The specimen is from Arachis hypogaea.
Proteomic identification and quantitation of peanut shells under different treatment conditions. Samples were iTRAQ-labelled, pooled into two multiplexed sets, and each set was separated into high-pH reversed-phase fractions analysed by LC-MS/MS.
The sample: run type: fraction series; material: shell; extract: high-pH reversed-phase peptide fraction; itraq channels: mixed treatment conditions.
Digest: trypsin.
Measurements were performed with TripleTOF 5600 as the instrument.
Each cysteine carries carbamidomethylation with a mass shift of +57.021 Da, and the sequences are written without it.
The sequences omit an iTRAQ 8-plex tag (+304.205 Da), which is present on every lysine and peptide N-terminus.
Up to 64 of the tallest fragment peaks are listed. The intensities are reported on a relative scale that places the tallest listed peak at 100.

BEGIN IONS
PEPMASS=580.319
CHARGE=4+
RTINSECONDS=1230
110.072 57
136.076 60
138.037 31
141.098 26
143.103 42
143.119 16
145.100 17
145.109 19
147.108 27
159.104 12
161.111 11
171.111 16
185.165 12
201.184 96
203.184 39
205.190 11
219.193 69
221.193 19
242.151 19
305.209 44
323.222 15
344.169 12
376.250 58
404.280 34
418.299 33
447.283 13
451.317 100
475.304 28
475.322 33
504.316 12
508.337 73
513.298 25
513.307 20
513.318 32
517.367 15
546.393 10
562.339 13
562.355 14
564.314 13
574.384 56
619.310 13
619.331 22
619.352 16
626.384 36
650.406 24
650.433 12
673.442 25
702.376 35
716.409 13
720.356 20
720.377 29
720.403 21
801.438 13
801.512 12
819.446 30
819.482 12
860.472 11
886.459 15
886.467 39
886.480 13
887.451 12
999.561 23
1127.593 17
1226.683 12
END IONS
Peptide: AHIMEIQVNGGTIAQK
Certainty: likely
Other possibilities: AHLMEIQVNGGTIAQK [unlikely]
The sequence fits with Ile and with Leu.
Precursor neutral mass: 2317.247 Da
Fragment assignments for the first candidate: y1 = 451.317, y3 = 650.406, b1 = 376.250, b2 = 513.307, b3 = 626.384, b5 = 886.480, b6 = 999.561, b7^2+ = 564.314, b8 = 1226.683, y2-NH3 = 562.355, imm(H) = 110.072, cleaved tag = 305.209